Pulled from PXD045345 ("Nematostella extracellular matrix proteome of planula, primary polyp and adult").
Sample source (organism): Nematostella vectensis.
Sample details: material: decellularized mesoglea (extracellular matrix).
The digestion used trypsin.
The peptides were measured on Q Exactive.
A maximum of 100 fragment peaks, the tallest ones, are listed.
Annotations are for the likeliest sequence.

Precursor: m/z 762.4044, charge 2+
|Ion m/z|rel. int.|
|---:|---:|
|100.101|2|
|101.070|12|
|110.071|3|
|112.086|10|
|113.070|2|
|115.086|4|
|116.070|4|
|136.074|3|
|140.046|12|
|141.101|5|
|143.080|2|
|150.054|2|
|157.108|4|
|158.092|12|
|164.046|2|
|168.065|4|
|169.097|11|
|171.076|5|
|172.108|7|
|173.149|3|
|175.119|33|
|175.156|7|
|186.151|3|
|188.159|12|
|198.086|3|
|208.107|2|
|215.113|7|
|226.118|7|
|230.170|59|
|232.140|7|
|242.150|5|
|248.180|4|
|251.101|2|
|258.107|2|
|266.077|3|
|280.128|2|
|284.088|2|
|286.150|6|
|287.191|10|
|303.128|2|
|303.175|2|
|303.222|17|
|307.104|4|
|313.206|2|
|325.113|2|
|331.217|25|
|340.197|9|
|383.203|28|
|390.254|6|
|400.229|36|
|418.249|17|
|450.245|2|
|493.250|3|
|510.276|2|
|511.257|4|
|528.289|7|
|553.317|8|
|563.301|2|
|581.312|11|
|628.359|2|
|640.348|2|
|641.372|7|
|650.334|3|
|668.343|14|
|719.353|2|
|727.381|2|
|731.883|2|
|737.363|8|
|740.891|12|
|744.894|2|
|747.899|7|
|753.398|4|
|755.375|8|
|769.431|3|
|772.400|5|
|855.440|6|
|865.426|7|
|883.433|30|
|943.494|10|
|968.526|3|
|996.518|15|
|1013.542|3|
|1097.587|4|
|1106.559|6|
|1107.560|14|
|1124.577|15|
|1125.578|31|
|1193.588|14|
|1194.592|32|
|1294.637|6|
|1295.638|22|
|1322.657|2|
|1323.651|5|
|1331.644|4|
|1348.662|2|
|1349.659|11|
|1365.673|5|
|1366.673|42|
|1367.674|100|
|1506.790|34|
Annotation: y1 = 175.119, y2 = 232.140, y3 = 303.175, y4 = 400.229, y5 = 528.289, y6 = 641.372, y7 = 769.431, y9 = 943.494, y10 = 1106.559, y11 = 1193.588, b1 = 331.217, b2 = 418.249, b3 = 581.312, b4 = 668.343, b5 = 755.375, b6 = 883.433, b7 = 996.518, b8 = 1124.577, y1-H2O = 157.108, y1-NH3 = 158.092, y2-NH3 = 215.113, y3-NH3 = 286.150, y4-NH3 = 383.203, y5-NH3 = 511.257, b3-H2O = 563.301, b4-H2O = 650.334, b5-H2O = 737.363, b6-H2O = 865.426, a1 = 303.222, a2 = 390.254, a3 = 553.317, a4 = 640.348, a5 = 727.381, a6 = 855.440, a7 = 968.526, precursor-H2O++ = 753.398, internal PAG = 226.118, internal SSQ = 303.128, immonium Q = 101.070, immonium R-NH3 = 112.086, immonium Y = 136.074, whole tag = 230.170
Ranked matches: {"[TMT6plex]-TSYSSQIQPAGR": "99%"}
Chemical formula: C62[13C]4H107N18[15N]O22; Monoisotopic mass: 1522.7943 Da; Error: -0.0 ppm; Matched intensity: 49%; Backbone bonds with an ion: 11 of 11; Measured neutral mass: 1522.794 Da; Residues the ladder does not order: none